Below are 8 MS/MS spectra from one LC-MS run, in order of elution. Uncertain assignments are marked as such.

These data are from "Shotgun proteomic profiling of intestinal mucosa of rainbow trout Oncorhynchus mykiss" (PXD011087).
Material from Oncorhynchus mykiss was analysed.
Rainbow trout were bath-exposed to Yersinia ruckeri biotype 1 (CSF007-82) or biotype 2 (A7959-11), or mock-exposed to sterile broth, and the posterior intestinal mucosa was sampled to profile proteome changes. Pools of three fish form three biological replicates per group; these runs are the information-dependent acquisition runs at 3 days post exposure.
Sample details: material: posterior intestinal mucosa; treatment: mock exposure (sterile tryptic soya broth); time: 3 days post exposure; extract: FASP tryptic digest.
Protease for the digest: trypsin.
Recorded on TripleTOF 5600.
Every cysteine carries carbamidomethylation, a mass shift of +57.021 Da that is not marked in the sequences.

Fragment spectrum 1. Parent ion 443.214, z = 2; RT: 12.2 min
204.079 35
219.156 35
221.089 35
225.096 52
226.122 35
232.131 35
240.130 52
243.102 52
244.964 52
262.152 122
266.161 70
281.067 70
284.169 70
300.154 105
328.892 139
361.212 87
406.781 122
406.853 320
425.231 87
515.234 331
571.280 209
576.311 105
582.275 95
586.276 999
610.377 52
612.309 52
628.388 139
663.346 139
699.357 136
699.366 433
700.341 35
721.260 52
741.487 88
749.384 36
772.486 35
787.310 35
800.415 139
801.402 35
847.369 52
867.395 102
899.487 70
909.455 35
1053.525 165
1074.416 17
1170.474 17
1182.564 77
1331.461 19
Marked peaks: 284.169 (y2), 515.234 (y4), 586.276 (y5), 699.357 (y6), 300.154 (b3), 266.161 (y2-H2O)
ID: DALAACHK 98%
Theoretical neutral mass: 884.4174 Da; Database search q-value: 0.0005

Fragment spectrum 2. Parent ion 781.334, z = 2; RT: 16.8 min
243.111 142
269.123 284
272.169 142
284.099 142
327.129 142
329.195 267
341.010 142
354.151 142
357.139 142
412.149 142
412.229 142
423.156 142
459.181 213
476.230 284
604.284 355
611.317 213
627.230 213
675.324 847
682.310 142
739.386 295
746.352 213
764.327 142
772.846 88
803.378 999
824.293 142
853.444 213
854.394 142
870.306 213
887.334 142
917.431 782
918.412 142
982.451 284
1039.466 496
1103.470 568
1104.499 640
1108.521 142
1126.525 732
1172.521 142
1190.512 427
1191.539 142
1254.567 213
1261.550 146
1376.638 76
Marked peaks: 272.169 (y2), 329.195 (y3), 476.230 (y4), 604.284 (y6), 675.324 (y7), 746.352 (y8), 803.378 (y9), 917.431 (y10), 1103.470 (y12), 1190.512 (y13), 1261.550 (y14), 459.181 (b6), 887.334 (b11), 412.229 (y4-CH4SO), 1172.521 (y13-H2O), 1254.567 (y15-CH4SO), 627.230 (b8-H2O), 870.306 (b11-NH3)
ID: GEGGASGENGAAGAM(+15.99)GPR 99%
Theoretical neutral mass: 1560.6587 Da; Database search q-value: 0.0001

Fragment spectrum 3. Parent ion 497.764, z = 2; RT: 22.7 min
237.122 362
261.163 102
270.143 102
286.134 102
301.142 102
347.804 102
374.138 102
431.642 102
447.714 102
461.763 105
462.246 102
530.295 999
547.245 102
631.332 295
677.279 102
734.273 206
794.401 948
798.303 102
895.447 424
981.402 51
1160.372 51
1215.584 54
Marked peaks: 530.295 (y6), 631.332 (y7), 794.401 (y8), 895.447 (y9), 270.143 (int(PTA))
ID: VTYTPTAGGK 90%
Theoretical neutral mass: 993.5131 Da; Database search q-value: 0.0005

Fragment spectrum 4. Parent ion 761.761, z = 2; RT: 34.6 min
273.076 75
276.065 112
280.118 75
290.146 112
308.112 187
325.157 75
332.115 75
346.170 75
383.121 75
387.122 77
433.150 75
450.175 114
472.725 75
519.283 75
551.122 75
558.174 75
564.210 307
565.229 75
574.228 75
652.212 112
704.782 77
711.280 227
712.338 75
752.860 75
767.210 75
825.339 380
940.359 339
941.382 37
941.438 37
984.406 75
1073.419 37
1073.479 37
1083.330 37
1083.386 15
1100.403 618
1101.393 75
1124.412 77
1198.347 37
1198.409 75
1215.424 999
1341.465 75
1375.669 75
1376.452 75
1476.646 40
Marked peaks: 290.146 (y2), 450.175 (y3), 564.210 (y4), 711.280 (y5), 825.339 (y6), 940.359 (y7), 1100.403 (y8), 1215.424 (y9), 308.112 (b2), 433.150 (y3-NH3), 1198.409 (y9-NH3), 276.065 (int(CD)), 551.122 (int(CDCD))
ID: FCDCDNFNCDR 99%
Theoretical neutral mass: 1521.5071 Da; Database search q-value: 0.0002

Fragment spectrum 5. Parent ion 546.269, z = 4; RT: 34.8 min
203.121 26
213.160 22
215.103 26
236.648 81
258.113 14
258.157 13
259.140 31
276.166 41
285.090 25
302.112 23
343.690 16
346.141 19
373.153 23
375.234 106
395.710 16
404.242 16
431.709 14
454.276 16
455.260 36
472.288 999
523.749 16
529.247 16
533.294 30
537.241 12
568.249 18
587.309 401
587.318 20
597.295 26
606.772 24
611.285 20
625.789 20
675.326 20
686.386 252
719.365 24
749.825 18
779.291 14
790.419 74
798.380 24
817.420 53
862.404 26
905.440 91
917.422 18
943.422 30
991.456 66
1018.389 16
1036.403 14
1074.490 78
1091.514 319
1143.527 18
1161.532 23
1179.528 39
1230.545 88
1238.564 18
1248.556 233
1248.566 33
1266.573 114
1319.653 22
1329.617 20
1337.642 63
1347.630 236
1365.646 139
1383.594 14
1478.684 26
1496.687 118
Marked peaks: 276.166 (y2), 375.234 (y3), 472.288 (y4), 236.648 (y4++), 587.318 (y5), 686.386 (y6), 343.690 (y6++), 817.420 (y7), 213.160 (b2), 862.404 (b8), 431.709 (b8++), 991.456 (b9), 1179.528 (b11), 1266.573 (b12), 1365.646 (b13), 1496.687 (b14), 798.380 (b15++), 258.157 (y2-H2O), 259.140 (y2-NH3), 454.276 (y4-H2O), 455.260 (y4-NH3), 587.309 (y11-H2O++), 1074.490 (b10-H2O), 1161.532 (b11-H2O), 1248.556 (b12-H2O), 1347.630 (b13-H2O), 1478.684 (b14-H2O), 1337.642 (a13), 215.103 (int(VD)), 346.141 (int(MVD))
ID: LVSSHSNHETSSVMVDPVTR 99%
Theoretical neutral mass: 2181.0484 Da; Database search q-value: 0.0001; Species: Oncorhynchus mykiss

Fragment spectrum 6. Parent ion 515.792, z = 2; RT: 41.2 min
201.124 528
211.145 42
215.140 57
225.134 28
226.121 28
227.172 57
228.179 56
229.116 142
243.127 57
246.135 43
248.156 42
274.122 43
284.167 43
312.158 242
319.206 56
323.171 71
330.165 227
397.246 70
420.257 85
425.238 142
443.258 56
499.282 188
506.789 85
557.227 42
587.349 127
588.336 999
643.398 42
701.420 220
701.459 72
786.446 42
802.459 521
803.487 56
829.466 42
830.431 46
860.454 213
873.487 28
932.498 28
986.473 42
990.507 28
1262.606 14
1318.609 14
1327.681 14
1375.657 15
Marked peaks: 248.156 (y2), 588.336 (y6), 701.420 (y7), 802.459 (y8), 229.116 (b2), 330.165 (b3), 443.258 (b4), 312.158 (b3-H2O), 425.238 (b4-H2O), 201.124 (a2), 506.789 (precursor-H2O++), 211.145 (int(LP)), 215.140 (int(LT))
ID: DLTLPATATK 90%
Theoretical neutral mass: 1029.5706 Da; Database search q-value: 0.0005

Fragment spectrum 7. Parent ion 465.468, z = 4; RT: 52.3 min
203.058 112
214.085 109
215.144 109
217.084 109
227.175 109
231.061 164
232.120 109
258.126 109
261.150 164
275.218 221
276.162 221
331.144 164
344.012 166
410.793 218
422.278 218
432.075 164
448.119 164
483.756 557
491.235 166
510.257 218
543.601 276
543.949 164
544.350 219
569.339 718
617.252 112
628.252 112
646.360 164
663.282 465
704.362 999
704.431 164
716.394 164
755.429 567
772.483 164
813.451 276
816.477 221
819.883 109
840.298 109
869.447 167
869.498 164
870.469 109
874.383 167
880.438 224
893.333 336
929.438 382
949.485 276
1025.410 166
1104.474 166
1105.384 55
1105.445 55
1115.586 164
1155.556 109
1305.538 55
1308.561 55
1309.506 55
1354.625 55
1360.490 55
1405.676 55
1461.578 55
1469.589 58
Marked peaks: 422.278 (y3), 569.339 (y4), 755.429 (y5), 483.756 (y7++), 543.601 (y13+++), 231.061 (b2), 893.333 (b8), 949.485 (y7-NH3), 491.235 (int(GNYR))
ID: DDGNYRGDPNWFFKK 90%
Theoretical neutral mass: 1857.8434 Da; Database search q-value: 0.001; Species: Oncorhynchus mykiss

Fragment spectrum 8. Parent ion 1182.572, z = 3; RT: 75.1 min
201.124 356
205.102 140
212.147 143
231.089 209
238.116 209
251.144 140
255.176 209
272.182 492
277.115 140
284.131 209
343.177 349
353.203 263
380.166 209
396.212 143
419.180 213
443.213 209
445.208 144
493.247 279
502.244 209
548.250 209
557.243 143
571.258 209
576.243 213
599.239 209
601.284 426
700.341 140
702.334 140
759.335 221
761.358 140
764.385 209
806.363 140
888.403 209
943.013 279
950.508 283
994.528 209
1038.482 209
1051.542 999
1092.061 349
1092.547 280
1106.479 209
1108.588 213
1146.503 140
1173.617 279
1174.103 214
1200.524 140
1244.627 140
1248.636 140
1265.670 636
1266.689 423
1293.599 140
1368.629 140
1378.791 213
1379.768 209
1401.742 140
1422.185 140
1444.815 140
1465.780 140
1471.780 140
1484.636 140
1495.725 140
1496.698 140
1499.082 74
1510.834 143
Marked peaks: 950.508 (y8), 1051.542 (y9), 1265.670 (y11), 1465.780 (y13), 1092.061 (y20++), 1173.617 (y21++), 761.358 (b8), 1200.524 (b11), 1248.636 (y11-NH3), 201.124 (a2), 380.166 (int(GGQH))
ID: DLGDGVFGFEYYPTTPGTYSITITWGGQHIPR 60%